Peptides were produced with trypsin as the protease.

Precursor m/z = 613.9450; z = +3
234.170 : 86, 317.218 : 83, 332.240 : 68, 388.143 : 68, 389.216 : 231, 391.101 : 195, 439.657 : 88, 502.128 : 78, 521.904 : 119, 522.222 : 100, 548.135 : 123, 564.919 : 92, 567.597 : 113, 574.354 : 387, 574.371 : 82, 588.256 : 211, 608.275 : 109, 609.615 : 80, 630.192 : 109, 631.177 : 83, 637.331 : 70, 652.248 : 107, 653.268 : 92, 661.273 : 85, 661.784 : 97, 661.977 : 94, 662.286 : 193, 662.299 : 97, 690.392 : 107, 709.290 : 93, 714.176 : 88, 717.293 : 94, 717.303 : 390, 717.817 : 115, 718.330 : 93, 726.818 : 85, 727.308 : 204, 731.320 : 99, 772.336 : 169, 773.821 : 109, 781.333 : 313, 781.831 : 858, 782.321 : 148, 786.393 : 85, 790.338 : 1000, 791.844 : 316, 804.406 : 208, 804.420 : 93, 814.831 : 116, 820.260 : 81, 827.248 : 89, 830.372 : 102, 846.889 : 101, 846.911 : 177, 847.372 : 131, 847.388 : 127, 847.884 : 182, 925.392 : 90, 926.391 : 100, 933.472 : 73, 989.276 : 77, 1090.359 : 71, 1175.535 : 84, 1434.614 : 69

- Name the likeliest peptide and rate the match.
  FLQEFY(ph)QDDELGKK
Match probability: 99%

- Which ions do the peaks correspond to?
  389.216: b3
564.919: y13³⁺
574.354: y5
588.256: y9²⁺
608.275: prec-NH3³⁺
653.268: y10-NH3²⁺
661.784: y10²⁺
717.303: y11-H2O²⁺
781.333: y12-H2O²⁺
781.831: y12-NH3²⁺
786.393: y7-H2O
790.338: y12²⁺
804.406: y7
846.889: y13²⁺
847.372: b13²⁺
847.388: y13²⁺ iso1
847.884: y13²⁺ iso2